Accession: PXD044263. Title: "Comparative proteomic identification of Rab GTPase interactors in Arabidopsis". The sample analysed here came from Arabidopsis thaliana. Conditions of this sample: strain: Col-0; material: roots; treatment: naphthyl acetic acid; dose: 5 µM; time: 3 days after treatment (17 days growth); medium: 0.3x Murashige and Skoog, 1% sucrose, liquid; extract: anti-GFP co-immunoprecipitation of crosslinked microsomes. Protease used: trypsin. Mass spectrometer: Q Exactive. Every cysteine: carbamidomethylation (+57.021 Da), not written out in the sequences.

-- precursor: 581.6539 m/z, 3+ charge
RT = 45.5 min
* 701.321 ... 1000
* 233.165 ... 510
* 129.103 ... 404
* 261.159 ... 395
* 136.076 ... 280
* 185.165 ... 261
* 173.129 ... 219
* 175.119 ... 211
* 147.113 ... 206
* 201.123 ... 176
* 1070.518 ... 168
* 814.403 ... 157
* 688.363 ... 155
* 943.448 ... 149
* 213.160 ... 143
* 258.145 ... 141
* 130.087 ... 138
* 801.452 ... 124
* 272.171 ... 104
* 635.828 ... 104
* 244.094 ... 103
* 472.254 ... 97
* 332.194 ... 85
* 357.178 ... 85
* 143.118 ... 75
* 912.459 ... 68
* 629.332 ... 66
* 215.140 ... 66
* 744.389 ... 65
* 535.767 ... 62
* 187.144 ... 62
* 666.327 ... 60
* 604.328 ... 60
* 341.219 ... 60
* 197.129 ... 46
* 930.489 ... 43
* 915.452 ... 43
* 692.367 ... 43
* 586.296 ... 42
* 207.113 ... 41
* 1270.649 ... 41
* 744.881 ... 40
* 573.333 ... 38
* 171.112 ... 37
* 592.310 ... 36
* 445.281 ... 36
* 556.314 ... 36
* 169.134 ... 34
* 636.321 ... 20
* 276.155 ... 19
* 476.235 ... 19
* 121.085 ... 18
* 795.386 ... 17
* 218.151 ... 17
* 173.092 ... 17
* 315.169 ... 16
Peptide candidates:
* FLVLSLGTGNHKAEEK: very high
Monoisotopic mass: 1741.9363 Da | Error: +2.1 ppm | Cleavages seen: 10 of 15 | Residues whose order the peaks leave open: F1-L2, G7-T8, G9-H11, A13-E14
Labelled peaks: y1-H2O+ 129.103 | y1-NH3+ 130.087 | y1+ 147.113 | a2+ 233.165 | y2-H2O+ 258.145 | b2+ 261.159 | y2+ 276.155 | y4+ 476.235 | y10++ 535.767 | y11++ 592.310 | y5+ 604.328 | y12++ 635.828 | y13++ 692.367 | y8+ 912.459 | y10+ 1070.518 | y12+ 1270.649
Likely co-fragmented peptide: LRSDGGDIELDQLNAK/3 at m/z 581.97, with y2+ 218.151 | y3+ 332.194 | y4+ 445.281 | b4+ 472.254 | y5+ 573.333 | b6+ 586.296 | y6+ 688.363 | b7+ 701.321 | y7+ 801.452 | b8+ 814.403 | y8+ 930.489 | b9+ 943.448